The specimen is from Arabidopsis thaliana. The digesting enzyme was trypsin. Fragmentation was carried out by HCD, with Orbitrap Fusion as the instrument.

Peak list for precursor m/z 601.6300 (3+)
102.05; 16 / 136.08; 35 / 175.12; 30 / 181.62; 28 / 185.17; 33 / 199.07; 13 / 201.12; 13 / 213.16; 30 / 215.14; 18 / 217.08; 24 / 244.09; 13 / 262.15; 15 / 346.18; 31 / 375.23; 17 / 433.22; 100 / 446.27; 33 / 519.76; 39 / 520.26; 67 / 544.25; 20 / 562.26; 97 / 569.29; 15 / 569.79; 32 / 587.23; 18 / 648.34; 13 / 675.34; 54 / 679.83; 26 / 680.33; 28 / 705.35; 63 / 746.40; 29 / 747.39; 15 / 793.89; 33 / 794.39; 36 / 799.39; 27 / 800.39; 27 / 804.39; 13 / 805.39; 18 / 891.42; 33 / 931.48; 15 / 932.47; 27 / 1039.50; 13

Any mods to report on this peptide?
Modifications to report: none.

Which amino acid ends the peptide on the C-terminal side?
R (arginine).

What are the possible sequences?
1. VLLNEDDISELESGNR 99%

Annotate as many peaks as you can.
y4+ (433.22), y5+ (562.26), y6+ (675.34), y8+ (891.42), a2+ (185.17), y3+ (346.18), y1+ (175.12), b2+ (213.16), b7+ iso1 (800.39), b7+ (799.39), y5-H2O+ (544.25), imm E (102.05), y7+ (804.39)

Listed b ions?
b2 and b7.

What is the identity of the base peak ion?
The peak at m/z 433.22 is y4+: the last 4 residues (SGNR), charge 1+.